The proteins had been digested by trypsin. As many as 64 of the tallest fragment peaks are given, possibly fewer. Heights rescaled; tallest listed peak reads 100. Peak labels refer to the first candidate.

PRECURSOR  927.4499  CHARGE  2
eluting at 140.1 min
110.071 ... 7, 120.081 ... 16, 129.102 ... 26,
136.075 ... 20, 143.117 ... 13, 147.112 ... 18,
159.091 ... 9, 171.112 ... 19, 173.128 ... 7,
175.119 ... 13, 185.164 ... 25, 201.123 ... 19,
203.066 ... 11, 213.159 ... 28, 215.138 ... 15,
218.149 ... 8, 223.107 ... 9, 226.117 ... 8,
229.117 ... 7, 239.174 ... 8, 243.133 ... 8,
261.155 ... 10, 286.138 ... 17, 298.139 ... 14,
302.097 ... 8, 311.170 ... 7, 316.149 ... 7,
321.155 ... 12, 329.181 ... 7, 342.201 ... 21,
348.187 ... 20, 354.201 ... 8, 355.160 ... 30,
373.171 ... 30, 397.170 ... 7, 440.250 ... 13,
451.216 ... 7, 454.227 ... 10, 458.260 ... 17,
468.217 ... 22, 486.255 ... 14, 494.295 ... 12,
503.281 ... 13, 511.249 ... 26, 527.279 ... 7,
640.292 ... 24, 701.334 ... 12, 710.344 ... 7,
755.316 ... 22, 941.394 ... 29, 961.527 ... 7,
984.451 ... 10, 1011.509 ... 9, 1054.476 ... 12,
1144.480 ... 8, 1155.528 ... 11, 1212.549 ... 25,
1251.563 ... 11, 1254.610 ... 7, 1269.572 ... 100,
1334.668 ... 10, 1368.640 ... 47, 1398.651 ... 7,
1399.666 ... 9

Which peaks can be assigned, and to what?
y11 1269.57, y12 1368.64, b4-H2O 355.16, b4 373.17, y7 941.39, int. LV 213.16, y4 511.25, y1-H2O 129.10, y10 1212.55, int. LV-CO 185.16, y5 640.29, y6 755.32, y3 348.19, immonium Y 136.08, b2 171.11, int. SL 201.12, y1 147.11, a5 458.26, b3 286.14, int. TI 215.14, int. LDS-H2O 298.14, b5 486.26, a2 143.12, y8 1054.48, y11-H2O 1251.56, y9 1155.53, int. DS 203.07, y2 261.16, immonium W 159.09, int. LDS 316.15, int. GGTI 329.18, int. SL-CO 173.13, int. LD 229.12

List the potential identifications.
GLDSLVGGTIWDEYSNK
Chance of being right: 99%

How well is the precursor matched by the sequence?
Error +0.5 ppm vs. calculated m/z 927.4494.

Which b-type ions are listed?
b2, b3, b4 and b5.